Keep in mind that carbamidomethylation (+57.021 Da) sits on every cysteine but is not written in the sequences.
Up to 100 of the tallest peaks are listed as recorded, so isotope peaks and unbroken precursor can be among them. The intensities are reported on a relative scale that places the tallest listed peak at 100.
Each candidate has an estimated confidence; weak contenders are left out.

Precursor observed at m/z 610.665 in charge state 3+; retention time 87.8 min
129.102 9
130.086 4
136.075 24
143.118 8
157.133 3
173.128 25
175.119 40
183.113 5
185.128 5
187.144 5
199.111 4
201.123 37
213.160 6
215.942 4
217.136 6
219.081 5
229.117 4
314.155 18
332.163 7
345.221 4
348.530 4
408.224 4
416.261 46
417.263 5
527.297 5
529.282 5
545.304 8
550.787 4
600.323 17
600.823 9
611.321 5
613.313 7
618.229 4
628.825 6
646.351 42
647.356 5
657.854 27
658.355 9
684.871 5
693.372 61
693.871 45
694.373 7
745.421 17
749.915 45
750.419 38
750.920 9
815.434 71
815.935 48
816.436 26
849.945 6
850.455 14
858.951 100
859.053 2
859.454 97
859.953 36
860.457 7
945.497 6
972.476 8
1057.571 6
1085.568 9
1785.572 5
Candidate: no reliable match
Neutral mass: 1828.973 Da

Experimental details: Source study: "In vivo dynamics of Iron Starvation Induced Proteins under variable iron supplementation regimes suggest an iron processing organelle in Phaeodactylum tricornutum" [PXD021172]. Organism of origin: Phaeodactylum tricornutum. The sample: material: cells. The protease used was trypsin. The mass spectrometer used for acquisition was Q Exactive Plus.